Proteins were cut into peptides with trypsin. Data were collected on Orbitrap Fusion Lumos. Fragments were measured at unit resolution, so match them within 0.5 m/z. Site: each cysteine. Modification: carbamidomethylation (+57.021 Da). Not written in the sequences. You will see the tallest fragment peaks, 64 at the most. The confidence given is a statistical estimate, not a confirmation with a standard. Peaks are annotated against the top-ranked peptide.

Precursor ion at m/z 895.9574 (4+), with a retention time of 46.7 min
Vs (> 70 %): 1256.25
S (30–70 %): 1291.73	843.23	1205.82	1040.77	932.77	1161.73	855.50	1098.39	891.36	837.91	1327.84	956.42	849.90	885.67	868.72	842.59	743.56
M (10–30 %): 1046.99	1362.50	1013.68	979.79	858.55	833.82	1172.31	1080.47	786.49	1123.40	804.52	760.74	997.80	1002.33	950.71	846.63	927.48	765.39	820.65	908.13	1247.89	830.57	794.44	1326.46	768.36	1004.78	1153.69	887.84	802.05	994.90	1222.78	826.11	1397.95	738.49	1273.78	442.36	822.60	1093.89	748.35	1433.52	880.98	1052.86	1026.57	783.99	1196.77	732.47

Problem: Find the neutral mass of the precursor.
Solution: M = (m/z − 1.00728) × 4 = 3579.800 Da.

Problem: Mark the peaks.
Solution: y13^2 (743.56); y15^2 (868.72); y18^2 (1040.77); y19^2 (1098.39); y19^3 (732.47); y21^2 (1205.82); y22^2 (1256.25); y22^3 (837.91); y23^2 (1291.73); y25^2 (1362.50); y27^3 (956.42); y29^3 (1013.68); y31^3 (1080.47); b4 (442.36); b8 (786.49); b32^3 (1093.89); b8-H2O (768.36); y26^3 or y16^2 (932.77); b13-H2O or y20-NH3^2 (1153.69); precursor-H2O^4 (891.36)

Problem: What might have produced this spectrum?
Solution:
  TIKVTTAAAAAATSQDSEQHLSELREPAQGTNQR (very strong, 99%)